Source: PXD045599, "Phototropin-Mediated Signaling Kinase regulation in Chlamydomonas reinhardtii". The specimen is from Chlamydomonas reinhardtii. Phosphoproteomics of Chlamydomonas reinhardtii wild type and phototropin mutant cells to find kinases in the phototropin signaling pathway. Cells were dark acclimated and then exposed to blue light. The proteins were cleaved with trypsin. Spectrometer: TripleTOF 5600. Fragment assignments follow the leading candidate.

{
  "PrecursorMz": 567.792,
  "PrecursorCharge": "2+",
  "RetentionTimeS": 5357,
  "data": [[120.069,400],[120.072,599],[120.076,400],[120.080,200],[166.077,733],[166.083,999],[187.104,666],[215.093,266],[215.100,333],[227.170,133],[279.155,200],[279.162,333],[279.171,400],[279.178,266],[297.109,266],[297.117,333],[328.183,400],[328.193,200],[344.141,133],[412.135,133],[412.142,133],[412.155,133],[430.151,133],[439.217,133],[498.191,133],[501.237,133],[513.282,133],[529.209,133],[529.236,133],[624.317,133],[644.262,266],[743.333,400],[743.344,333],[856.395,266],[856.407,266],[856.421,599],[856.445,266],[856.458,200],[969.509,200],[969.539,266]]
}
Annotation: 166.083 (y1); 279.171 (y2); 215.100 (b2); 344.141 (b3); 529.236 (b5); 644.262 (b6); 743.333 (b7); 856.407 (b8); 120.080 (Imm-F)
Proposed peptide: DVEGQDVLLF
Estimated probability: 0.99
Source protein: ATP synthase subunit beta, mitochondrial (ATP2, P38482)
Residues: 274-283
Measured neutral mass: 1133.569 Da